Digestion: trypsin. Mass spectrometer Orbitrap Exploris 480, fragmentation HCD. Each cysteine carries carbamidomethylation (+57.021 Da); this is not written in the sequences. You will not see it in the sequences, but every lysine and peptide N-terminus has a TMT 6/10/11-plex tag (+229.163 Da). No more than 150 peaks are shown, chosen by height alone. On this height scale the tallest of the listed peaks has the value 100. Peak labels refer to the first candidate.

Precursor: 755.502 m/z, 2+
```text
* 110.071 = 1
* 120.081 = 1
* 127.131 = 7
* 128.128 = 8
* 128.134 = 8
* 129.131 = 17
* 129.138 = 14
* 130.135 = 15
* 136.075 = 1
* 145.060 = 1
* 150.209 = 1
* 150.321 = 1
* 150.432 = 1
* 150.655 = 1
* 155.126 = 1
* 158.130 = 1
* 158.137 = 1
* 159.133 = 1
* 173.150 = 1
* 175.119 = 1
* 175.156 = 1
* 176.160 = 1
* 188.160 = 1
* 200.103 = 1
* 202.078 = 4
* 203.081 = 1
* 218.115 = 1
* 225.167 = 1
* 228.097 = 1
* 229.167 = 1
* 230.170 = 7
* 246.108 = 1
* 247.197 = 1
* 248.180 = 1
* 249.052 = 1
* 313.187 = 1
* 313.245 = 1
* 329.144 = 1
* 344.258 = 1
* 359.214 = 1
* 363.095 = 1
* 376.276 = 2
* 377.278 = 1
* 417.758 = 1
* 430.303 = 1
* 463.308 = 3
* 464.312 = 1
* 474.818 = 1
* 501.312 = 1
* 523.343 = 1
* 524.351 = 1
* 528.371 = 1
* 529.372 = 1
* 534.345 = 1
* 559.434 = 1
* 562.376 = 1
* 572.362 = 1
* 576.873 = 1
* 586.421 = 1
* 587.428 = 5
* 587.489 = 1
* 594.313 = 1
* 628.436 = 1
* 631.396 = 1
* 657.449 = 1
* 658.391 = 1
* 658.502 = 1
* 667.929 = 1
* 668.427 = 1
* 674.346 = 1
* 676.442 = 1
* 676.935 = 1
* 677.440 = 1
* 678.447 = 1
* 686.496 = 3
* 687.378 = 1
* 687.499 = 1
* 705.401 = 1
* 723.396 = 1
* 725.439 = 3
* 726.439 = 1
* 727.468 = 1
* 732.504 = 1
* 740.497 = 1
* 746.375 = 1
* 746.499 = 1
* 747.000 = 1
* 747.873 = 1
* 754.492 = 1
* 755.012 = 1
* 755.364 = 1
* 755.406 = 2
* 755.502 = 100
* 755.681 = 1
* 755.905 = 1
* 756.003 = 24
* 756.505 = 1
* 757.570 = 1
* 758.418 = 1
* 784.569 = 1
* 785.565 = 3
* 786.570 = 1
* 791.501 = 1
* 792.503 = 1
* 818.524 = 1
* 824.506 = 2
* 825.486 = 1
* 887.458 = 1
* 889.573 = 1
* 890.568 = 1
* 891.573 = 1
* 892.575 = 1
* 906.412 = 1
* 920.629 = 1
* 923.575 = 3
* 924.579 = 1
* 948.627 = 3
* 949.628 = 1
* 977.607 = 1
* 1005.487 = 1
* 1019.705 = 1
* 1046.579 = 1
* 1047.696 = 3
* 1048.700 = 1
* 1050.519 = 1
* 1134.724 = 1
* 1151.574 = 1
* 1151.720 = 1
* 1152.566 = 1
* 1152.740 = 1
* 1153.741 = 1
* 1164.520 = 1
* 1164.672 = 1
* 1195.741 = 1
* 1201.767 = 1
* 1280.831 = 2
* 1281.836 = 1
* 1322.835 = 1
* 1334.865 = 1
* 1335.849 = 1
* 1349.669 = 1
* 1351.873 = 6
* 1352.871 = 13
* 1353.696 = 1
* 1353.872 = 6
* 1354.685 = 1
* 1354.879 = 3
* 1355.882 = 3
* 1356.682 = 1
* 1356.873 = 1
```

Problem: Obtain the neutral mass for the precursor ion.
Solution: Mass (neutral) 1508.989 Da, computed as (m/z − 1.00728) × 2.

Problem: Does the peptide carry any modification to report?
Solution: No modification to report.

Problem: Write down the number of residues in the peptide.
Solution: Number of residues: 7.

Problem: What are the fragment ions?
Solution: y1 at 376.276, y2 at 463.308, y3 at 562.376, y4 at 725.439, y5 at 824.506, y6 at 923.575, b1 at 587.428, b2 at 686.496, b3 at 785.565, b4 at 948.627, b4²⁺ at 474.818, b5 at 1047.696, b5²⁺ at 524.351, b6 at 1134.724, a1 at 559.434, a2 at 658.502, a3 at 757.570, a4 at 920.629, a5 at 1019.705, precursor-H2O²⁺ at 746.499, precursor²⁺ at 755.502, Y immonium at 136.075, whole tag at 230.170, reporter at 127.131, reporter at 128.128, reporter at 128.134, reporter at 129.131, reporter at 129.138, reporter at 130.135, y1 M+1 at 377.278, y2 M+1 at 464.312, b2 M+1 at 687.499, y4 M+1 at 726.439, precursor-H2O²⁺ M+1 at 747.000, precursor²⁺ M+1 at 756.003, precursor²⁺ M+2 at 756.505, b3 M+1 at 786.570, y6 M+1 at 924.579, b4 M+1 at 949.628, b5 M+1 at 1048.700

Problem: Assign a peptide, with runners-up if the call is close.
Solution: KVVYVSK
Estimated probability: 0.99

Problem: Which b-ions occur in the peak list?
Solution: b1, b2, b3, b4, b5 and b6.